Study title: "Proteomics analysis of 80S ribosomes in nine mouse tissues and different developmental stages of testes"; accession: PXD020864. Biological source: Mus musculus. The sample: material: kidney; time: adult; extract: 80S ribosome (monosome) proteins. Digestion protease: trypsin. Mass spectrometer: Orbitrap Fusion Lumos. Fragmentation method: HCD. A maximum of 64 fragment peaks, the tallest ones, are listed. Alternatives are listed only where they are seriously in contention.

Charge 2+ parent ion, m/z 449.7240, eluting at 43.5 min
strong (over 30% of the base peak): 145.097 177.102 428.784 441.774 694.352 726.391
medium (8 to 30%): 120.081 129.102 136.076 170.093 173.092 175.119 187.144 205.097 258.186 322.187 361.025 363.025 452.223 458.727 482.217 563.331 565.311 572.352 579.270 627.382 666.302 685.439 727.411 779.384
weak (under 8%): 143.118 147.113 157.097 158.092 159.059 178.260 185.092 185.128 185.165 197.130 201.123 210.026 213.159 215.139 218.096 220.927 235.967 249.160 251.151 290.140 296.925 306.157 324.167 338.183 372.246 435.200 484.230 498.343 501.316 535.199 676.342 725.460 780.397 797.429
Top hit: GFEINYR [0.99]
Formula: C41H59N11O12; Error: -1.1 ppm; Matched intensity: 26%; Bonds covered: 5 of 6; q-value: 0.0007; Protein match: Cubilin (Cubn, Q9JLB4); Position in protein: 1269-1275; Observed mass: 897.433 Da; Order not shown by the fragments: G1-F2
Peak identities:
177.102	a2
694.352	y5
136.076	imm(Y)
175.119	y1
565.311	y4
120.081	imm(F)
452.223	y3
205.097	b2
435.200	y3-NH3
338.183	y2
676.342	y5-H2O
158.092	y1-NH3
Probably co-isolated: NMSVHLSPC[Carbamidomethyl]FR (3+, m/z 449.88): y2 322.187, y3 482.217, y4 579.270, y5 666.302, y6 779.384